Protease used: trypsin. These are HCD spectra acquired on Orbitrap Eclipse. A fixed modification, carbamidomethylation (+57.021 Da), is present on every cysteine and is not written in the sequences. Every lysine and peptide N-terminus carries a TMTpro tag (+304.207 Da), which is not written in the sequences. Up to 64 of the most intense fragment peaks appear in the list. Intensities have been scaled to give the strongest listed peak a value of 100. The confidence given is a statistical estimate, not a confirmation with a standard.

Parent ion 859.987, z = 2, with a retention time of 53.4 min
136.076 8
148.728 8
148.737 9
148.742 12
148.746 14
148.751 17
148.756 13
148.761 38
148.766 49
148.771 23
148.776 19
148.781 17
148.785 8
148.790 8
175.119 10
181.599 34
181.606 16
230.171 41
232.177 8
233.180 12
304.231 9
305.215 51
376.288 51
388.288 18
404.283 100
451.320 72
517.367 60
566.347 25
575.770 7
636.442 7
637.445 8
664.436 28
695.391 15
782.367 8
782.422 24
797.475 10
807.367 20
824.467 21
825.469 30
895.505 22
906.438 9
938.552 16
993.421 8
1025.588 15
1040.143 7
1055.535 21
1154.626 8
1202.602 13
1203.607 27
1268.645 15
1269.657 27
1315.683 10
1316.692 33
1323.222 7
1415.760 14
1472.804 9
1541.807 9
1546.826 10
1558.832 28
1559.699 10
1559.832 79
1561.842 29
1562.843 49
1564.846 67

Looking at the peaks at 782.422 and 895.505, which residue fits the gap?
Delta = 113.083; match: leucine or isoleucine (L/I) (residue mass 113.084).

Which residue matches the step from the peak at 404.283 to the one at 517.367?
With a residue mass of 113.084, leucine or isoleucine (L/I) matches the gap of 113.084.

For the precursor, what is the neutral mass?
Using (m/z − 1.00728) × 2, the mass is 1717.959 Da.

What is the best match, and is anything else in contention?
VLFCLSEDK
ID confidence: firm, 99%
Runners-up: nothing close

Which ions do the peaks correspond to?
| m/z | ion |
|---|---|
| 305.22 | whole tag |
| 376.29 | a1 |
| 404.28 | b1 |
| 451.32 | y1 |
| 517.37 | b2 |
| 566.35 | y2 |
| 636.44 | a3 |
| 664.44 | b3 |
| 695.39 | y3 |
| 782.42 | y4 |
| 824.47 | b4 |
| 895.51 | y5 |
| 1055.54 | y6 |
| 1202.60 | y7 |
| 1268.65 | b8 |
| 1315.68 | y8 |